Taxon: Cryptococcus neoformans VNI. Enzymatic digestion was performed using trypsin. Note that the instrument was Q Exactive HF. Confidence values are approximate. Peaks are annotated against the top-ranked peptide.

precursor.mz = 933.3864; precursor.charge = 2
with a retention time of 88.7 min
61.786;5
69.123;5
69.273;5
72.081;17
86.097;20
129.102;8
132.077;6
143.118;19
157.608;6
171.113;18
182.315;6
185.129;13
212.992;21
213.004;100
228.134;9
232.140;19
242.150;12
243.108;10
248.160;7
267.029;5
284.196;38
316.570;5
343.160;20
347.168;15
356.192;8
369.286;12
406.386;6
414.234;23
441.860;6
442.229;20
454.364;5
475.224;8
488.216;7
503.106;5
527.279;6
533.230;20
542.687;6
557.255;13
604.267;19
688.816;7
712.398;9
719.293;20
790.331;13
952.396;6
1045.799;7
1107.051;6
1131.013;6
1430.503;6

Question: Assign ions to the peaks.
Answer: 232.140 y2; 347.168 y3; 533.230 y5; 604.267 y6; 719.293 y7; 790.331 y8; 171.113 b2; 228.134 b3; 343.160 b4; 442.229 b5; 557.255 b6; 143.118 a2; 414.234 a5; 72.081 V immonium; 86.097 L/I immonium

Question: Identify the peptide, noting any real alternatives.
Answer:
1. GLGDVDC(+57.02)DMLADAGEDGR [secure, 99%]